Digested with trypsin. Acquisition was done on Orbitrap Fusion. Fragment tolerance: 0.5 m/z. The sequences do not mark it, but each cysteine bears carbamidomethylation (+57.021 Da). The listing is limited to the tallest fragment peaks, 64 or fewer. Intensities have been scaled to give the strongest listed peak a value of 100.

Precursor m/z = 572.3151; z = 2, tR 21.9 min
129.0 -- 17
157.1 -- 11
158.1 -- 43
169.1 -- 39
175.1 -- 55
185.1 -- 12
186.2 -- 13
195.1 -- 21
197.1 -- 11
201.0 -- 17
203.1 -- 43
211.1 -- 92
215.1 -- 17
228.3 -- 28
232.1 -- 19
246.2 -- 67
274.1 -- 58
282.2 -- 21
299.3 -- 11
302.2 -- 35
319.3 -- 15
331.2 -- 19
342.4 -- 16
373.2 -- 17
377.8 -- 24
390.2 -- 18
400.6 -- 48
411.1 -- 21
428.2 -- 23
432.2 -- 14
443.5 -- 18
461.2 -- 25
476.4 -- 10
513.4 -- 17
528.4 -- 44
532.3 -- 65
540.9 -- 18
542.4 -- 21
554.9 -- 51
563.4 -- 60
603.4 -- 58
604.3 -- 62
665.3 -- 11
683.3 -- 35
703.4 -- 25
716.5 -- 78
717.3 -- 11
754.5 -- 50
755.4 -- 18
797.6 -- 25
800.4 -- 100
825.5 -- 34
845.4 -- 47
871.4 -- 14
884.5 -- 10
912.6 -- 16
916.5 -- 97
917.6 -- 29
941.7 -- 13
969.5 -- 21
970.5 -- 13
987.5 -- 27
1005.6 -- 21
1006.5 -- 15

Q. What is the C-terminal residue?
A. R = arginine.

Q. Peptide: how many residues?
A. Number of residues: 12.

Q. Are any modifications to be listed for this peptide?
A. No reportable modification.

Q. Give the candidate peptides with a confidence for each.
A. ARAELAAAASGR
Chance of being right: 99%

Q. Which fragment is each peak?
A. 916.5 y10+, 211.1 b2-NH3+, 716.5 y8+, 532.3 y6+, 563.4 prec-H2O++, 603.4 y7+, 175.1 y1+, 754.5 b8+, 845.4 y9+, 683.3 b7+, 302.2 y7++, 825.5 b9+, 917.6 y10+ 13C, 228.3 b2+, 461.2 y5+, 377.8 b8++, 428.2 b4+, 969.5 b11+, 282.2 b3-NH3+, 232.1 y2+, 390.2 y4+, 755.4 b8+ 13C, 513.4 a5+, 373.2 y4-NH3+, 215.1 y2-NH3+, 912.6 b10+, 342.4 b7++, 319.3 y3+, 970.5 b11+ 13C, 299.3 b3+, 717.3 y8+ 13C, 157.1 y1-H2O+, 884.5 a10+